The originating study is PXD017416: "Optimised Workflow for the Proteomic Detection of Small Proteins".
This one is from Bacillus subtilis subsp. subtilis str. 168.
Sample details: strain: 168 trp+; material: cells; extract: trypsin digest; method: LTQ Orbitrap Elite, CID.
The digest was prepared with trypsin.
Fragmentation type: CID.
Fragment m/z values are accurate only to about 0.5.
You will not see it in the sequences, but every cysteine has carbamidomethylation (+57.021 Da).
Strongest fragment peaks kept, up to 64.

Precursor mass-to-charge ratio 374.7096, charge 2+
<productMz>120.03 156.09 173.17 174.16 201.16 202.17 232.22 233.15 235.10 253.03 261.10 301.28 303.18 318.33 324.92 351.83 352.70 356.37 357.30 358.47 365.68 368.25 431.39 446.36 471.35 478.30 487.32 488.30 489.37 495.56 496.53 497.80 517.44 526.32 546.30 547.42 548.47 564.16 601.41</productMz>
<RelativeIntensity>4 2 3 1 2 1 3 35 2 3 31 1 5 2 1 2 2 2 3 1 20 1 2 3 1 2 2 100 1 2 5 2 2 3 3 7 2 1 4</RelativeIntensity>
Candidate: FLGQAGR
Confidence: secure, 99%
Close rivals: none
Calculated monoisotopic mass: 747.4028 Da
Share of listed intensity explained: 76%
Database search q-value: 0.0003
Measured neutral mass: 747.405 Da
Peaks accounted for: 232.22: y(2); 233.15: a(2); 261.10: b(2); 303.18: y(3); 365.68: parent-H2O++; 431.39: y(4); 446.36: b(4); 488.30: y(5); 489.37: y(5) isotope; 517.44: b(5); 601.41: y(6)